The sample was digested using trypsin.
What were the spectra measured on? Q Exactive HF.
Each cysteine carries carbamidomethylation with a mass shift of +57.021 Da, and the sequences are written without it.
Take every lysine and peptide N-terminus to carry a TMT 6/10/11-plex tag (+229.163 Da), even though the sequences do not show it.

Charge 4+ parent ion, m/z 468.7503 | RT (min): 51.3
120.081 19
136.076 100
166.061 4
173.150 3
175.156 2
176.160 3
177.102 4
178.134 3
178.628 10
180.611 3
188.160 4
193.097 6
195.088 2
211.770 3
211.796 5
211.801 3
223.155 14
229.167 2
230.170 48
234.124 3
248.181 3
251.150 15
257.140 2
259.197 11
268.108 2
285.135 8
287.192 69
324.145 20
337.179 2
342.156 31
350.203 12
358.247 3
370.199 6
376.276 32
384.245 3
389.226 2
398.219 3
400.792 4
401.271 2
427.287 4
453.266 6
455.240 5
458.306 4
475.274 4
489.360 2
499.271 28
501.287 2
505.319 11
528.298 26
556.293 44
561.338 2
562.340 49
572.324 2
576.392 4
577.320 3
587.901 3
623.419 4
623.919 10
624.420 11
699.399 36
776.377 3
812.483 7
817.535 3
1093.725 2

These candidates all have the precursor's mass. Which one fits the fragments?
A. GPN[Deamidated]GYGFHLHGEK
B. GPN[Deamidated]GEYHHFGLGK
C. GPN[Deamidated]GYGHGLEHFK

Option A. The matched b and y ions number 13 for A, 5 for B and 7 for C.

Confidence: 99%
Fragment matches: {"120.081": "Imm-F", "136.076": "Imm-Y", "195.088": "int. HG", "223.155": "int. HL-28", "230.170": "intact tag", "251.150": "int. HL", "257.140": "int. FH-28", "259.197": "a1", "285.135": "int. FH", "287.192": "b1", "342.156": "int. GFH", "350.203": "y4^2+", "376.276": "y1", "384.245": "b2", "398.219": "int. FHL", "455.240": "int. GFHL", "475.274": "y6^2+", "499.271": "b3", "505.319": "y2", "528.298": "a4", "556.293": "b4", "562.340": "y3", "577.320": "y8^2+", "699.399": "y4", "776.377": "b6", "812.483": "y5"}